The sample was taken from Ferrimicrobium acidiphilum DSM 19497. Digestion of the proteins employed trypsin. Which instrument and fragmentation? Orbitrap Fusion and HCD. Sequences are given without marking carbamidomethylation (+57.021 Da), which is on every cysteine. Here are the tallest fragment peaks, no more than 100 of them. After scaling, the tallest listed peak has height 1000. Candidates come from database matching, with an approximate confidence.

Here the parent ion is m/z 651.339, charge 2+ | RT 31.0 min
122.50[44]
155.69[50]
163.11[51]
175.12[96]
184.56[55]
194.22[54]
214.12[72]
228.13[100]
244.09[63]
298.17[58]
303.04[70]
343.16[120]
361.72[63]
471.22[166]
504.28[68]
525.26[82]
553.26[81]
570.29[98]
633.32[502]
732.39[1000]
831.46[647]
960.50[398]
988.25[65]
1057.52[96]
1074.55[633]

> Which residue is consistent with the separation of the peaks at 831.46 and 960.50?
A gap of 129.04 fits glutamate (E), residue mass 129.04.

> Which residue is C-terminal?
R, arginine.

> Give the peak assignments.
{"175.12": "y1", "504.28": "y4", "633.32": "y5", "732.39": "y6", "831.46": "y7", "960.50": "y8", "1074.55": "y9", "228.13": "b3", "471.22": "b5", "570.29": "b6", "1057.52": "y9-17", "553.26": "b6-17", "214.12": "int VN", "244.09": "int NE", "343.16": "int VNE"}

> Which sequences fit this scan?
GAVNEVVEETVR
ID confidence: 0.99
Other candidates: none

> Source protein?
Putative multidrug export ATP-binding/permease protein (FEAC_01620, A0A0D8FY70), residues 190 to 201.

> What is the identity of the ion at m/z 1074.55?
The annotation at m/z 1074.55 is y9, which stands for the last 9 residues (NEVVEETVR), charge 1+.